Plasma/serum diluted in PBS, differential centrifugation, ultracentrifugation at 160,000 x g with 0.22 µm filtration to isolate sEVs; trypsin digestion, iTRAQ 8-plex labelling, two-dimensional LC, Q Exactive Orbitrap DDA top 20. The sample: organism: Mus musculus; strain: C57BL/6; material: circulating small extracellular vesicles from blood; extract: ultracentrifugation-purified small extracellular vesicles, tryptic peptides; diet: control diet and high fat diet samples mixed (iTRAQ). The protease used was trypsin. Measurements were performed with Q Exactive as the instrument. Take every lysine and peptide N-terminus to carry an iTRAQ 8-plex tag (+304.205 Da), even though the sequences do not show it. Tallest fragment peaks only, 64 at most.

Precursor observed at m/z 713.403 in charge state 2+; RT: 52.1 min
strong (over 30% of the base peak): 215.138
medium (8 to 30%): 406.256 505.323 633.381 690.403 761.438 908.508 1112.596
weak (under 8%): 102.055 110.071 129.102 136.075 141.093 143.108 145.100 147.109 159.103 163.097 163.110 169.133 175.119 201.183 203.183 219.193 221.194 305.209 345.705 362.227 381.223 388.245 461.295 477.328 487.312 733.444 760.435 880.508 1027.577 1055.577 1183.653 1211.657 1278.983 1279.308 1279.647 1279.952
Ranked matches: {"TVQGAFFGVPV": 0.99}
PTMs: only the fixed ones
Formula: C61[13C]7H104N15[15N]O17
Monoisotopic mass: 1424.7971 Da
Intensity explained: 76%
Cleavages seen: 9 of 10
Peptide ends: one end was not made by the enzyme
Stretches of unproven order: P10-V11
Explained peaks:
215.138 y2
305.209 cleaved tag
406.256 b1
477.328 a2
487.312 b2-H2O
505.323 b2
633.381 b3
690.403 b4
733.444 a5
761.438 b5
880.508 a6
908.508 b6
1027.577 a7
1055.577 b7
1112.596 b8
1211.657 b9